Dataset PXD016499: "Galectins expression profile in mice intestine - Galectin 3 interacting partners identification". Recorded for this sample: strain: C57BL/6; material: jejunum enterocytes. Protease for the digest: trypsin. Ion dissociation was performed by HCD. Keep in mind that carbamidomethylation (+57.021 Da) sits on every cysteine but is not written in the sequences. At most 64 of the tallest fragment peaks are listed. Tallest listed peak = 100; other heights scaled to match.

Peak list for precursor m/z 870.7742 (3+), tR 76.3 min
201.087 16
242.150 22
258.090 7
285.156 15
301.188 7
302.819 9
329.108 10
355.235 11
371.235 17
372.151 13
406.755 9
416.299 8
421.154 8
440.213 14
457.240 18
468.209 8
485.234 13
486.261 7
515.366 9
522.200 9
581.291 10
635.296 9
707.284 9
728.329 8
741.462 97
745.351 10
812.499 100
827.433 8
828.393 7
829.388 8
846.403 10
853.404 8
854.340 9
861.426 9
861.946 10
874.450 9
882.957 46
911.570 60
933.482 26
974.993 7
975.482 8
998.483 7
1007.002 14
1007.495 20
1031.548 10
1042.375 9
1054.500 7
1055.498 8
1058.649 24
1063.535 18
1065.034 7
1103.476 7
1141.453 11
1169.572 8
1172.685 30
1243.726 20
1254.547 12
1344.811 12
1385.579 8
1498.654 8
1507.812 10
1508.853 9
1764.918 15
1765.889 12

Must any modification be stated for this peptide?
Yes, oxidation on M7.

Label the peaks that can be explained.
416.299: y(3)+ +LKR
515.366: y(4)+ +V
741.462: y(6)+ +PE
371.235: y(6)++
812.499: y(7)+ +A
406.755: y(7)++
911.570: y(8)+ +V
1058.649: y(9)+ +F
1172.685: y(10)+ +N
1243.726: y(11)+ +A
1507.812: y(13)+ +YT
1764.918: y(15)+ +PC
882.957: y(15)++
933.482: y(16)++ +T
1007.002: y(17)++ +M(+15.99)
1063.535: y(18)++ +L
201.087: b(2)+ +AE
372.151: b(4)+ +NG
485.234: b(5)+ +L
745.351: b(7)+ +LM(+15.99)
846.403: b(8)+ +T
1103.476: b(10)+ +PC
874.450: y(15)-NH3++
998.483: y(17)-NH3++
1031.548: y(18)-CH4SO++
468.209: b(5)-NH3+
581.291: b(6)-NH3+
728.329: b(7)-NH3+
828.393: b(8)-H2O+
829.388: b(8)-NH3+
457.240: a(5)+
258.090: int(PC)
285.156: int(NGL)
421.154: int(PCY)
522.200: int(TPCY)
707.284: int(PCYTAN)
1007.495: y(17)++ isotope

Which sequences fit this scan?
AENGLLM(+15.99)TPCYTANFVAPEVLKR
Estimated confidence: 99%

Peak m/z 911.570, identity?
The signal at m/z 911.570 corresponds to y(8)+, namely the last 8 residues (VAPEVLKR), charge 1+.

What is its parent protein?
Ribosomal protein S6 kinase alpha-1 (Rps6ka1, P18653), residues 555 to 577 (not unique: other genes encoding it, 3).